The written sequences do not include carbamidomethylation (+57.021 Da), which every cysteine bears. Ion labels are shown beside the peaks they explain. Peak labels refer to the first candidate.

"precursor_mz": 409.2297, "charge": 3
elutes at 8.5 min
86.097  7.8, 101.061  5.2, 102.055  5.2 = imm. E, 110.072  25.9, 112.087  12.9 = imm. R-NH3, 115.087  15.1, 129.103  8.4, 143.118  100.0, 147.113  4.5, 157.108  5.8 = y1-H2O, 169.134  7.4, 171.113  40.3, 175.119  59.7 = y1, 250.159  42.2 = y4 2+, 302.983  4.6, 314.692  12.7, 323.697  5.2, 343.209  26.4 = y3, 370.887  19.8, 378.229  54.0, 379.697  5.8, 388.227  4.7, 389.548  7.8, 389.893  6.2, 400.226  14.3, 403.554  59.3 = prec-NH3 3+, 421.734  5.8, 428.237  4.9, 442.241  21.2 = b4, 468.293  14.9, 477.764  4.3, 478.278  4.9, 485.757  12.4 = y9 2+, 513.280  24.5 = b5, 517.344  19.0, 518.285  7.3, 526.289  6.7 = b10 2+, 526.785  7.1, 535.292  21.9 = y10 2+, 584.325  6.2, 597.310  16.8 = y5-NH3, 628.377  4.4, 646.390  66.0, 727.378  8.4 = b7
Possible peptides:
- RVEGAVDRPAR	confident
Modifications: none; Molecular formula: C50H88N20O16; Mass error: -1.2 ppm; Share of listed intensity explained: 40%; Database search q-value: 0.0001; Protein: Polyketide cyclase/dehydrase (FRAAL3046, Q0RLB5); Location: 36-46; Protein's organism: Frankia alni; Measured neutral mass: 1224.667 Da

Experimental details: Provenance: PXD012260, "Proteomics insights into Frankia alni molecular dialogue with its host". Sample organism: Frankia alni ACN14a. The peptides come from proteins digested with trypsin. Data were collected on Q Exactive.